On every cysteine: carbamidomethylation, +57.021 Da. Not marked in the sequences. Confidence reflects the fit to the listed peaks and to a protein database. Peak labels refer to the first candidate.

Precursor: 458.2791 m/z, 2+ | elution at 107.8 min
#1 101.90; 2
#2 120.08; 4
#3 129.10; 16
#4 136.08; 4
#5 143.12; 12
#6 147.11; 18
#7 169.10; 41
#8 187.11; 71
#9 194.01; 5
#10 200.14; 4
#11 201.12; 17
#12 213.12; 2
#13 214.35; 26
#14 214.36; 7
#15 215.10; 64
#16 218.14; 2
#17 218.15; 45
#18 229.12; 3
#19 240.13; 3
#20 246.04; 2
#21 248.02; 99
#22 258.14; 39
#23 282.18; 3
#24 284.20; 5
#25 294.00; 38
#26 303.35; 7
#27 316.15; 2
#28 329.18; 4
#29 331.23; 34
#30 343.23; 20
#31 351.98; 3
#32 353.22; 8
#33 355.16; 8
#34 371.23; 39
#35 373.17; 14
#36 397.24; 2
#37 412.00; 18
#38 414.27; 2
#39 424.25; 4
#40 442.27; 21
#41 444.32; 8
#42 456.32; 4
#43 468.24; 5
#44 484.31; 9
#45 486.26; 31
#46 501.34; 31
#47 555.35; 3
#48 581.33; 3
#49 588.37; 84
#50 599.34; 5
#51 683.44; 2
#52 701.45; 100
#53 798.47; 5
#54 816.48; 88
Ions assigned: 147.11 (y1); 218.15 (y2); 331.23 (y3); 444.32 (y4); 501.34 (y5); 588.37 (y6); 701.45 (y7); 816.48 (y8); 215.10 (b2); 129.10 (y1-H2O); 200.14 (y2-H2O); 201.12 (y2-NH3); 484.31 (y5-NH3); 683.44 (y7-H2O); 798.47 (y8-H2O); 187.11 (a2); 229.12 (int. DL); 240.13 (int. LSG-H2O); 258.14 (int. LSG); 284.20 (int. GLI); 316.15 (int. DLS); 371.23 (int. LSGL); 373.17 (int. DLSG)
Putative IDs:
  VDLSGLIAK | high
Molecular formula: C41H74N10O13; Backbone bonds with an ion: 8 of 8; Protein match: Formate dehydrogenase subunit A (NAMH_1307, B9L5R2); Measured neutral mass: 914.544 Da; Order taken from the database: none

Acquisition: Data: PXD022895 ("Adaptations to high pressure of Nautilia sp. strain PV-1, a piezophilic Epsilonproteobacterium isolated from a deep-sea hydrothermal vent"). The material is from Nautilia sp. PV-1. Sample conditions: strain: PV-1; material: cells; genome: NZ_CP026530. The protease used was trypsin. The spectra were recorded on Q Exactive HF.